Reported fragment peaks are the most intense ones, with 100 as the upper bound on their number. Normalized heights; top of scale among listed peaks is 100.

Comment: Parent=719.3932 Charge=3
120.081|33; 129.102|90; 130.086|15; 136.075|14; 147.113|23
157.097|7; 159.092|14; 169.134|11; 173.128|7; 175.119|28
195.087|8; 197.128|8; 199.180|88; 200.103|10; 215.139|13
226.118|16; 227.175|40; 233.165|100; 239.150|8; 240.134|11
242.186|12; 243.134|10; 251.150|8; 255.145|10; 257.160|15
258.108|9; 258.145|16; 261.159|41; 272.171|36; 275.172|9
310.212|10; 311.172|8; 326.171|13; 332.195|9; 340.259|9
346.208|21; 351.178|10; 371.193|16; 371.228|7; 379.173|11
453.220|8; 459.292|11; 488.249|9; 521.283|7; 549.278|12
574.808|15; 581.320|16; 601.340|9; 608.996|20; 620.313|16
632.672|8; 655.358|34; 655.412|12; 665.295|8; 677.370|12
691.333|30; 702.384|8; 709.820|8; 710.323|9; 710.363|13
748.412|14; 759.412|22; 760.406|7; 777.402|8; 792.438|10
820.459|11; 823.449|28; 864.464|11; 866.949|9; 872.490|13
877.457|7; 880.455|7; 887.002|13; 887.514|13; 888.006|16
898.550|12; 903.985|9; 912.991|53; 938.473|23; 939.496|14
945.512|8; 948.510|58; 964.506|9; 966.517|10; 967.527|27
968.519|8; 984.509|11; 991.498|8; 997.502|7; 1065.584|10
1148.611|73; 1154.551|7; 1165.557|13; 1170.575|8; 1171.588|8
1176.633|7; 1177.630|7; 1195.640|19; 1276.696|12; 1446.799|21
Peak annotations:
| m/z | ion |
|---|---|
| 175.119 | y(1) |
| 581.320 | y(4) |
| 823.449 | y(6) |
| 938.473 | y(7) |
| 1148.611 | y(9) |
| 574.808 | y(9)^2 |
| 1276.696 | y(10) |
| 792.438 | y(13)^2 |
| 864.464 | y(15)^2 |
| 912.991 | y(16)^2 |
| 608.996 | y(16)^3 |
| 948.510 | y(17)^2 |
| 632.672 | y(17)^3 |
| 261.159 | b(2) |
| 332.195 | b(3) |
| 710.363 | b(7) |
| 1446.799 | b(14) |
| 903.985 | y(16)-H2O^2 |
| 939.496 | y(17)-H2O^2 |
| 601.340 | b(12)-NH3^2 |
| 233.165 | a(2) |
| 326.171 | internal-PLD |
| 379.173 | internal-PSGH |
| 549.278 | internal-PSGHGL |
| 120.081 | F immonium |
Suggested sequence: FIAPSGHGLKPLDIEFMKR 99%
Mass error: -1.6 ppm | Bond coverage: 12 of 18 | Taxon: Homo sapiens | Measured neutral mass: 2155.158 Da | Stretches of unproven order: F1-I2, S5-G6, G8-L9, P11-L12, F16-K18

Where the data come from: Sample origin: Homo sapiens. Conditions of this sample: clinical group: histologically normal; time: fetal; material: testis; extract: basic reversed-phase peptide fractionation; method: basic reversed-phase fractionation, LTQ Orbitrap Elite; fraction: 02. For these spectra the fragmentation method was HCD.